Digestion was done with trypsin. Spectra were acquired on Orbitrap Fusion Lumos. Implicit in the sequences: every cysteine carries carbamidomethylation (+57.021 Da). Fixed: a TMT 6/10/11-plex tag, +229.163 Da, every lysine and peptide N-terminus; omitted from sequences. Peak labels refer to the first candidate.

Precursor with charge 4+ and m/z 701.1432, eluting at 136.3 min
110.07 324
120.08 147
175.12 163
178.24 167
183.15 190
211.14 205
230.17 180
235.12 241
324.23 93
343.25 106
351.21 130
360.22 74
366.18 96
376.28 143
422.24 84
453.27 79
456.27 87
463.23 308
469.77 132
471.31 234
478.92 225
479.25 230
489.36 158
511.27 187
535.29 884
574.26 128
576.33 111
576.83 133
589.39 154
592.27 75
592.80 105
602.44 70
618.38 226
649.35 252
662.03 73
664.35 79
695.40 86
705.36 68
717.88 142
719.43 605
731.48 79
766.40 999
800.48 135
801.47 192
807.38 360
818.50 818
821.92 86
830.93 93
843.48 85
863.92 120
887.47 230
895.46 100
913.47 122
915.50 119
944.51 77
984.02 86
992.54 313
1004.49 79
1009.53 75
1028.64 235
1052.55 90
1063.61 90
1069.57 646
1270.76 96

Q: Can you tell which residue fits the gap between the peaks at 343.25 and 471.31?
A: The peaks are 128.06 apart, matching glutamine (Q) with residue mass 128.06.

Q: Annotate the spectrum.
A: [(175.12, "y1 +R"), (843.48, "y7"), (422.24, "y7^2"), (1069.57, "y9 +PE"), (535.29, "y9^2"), (592.80, "y10^2 +D"), (649.35, "y11^2 +L"), (717.88, "y12^2 +H"), (478.92, "y12^3"), (766.40, "y13^2 +P"), (511.27, "y13^3"), (830.93, "y14^2 +E"), (887.47, "y15^2 +L"), (992.54, "y17^2 +PL"), (662.03, "y17^3"), (343.25, "b1 +I"), (471.31, "b2 +Q"), (618.38, "b3 +F"), (719.43, "b4 +T"), (818.50, "b5 +V"), (1028.64, "b7 +PL"), (1270.76, "b9 +LE"), (1052.55, "y9-NH3"), (821.92, "y14-H2O^2"), (984.02, "y17-NH3^2"), (800.48, "b5-H2O"), (801.47, "b5-NH3"), (183.15, "int. PL-CO"), (211.14, "int. PL"), (235.12, "int. PH"), (324.23, "int. PLL"), (366.18, "int. HLD"), (453.27, "int. PLLE"), (463.23, "int. PHLD"), (110.07, "imm H"), (120.08, "imm F"), (230.17, "cleaved tag"), (479.25, "y12^3+i")]

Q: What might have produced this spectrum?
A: IQFTVPLLEPHLDPEAAEQIRR
Match confidence: 99%
Other possibilities: nothing close

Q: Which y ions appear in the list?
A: y1, y7, y9, y10, y11, y12, y13, y14, y15 and y17.

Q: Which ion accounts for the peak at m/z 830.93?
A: m/z 830.93 is y14^2: the last 14 residues (EPHLDPEAAEQIRR), charge 2+.

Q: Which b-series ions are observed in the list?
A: b1, b2, b3, b4, b5, b7 and b9.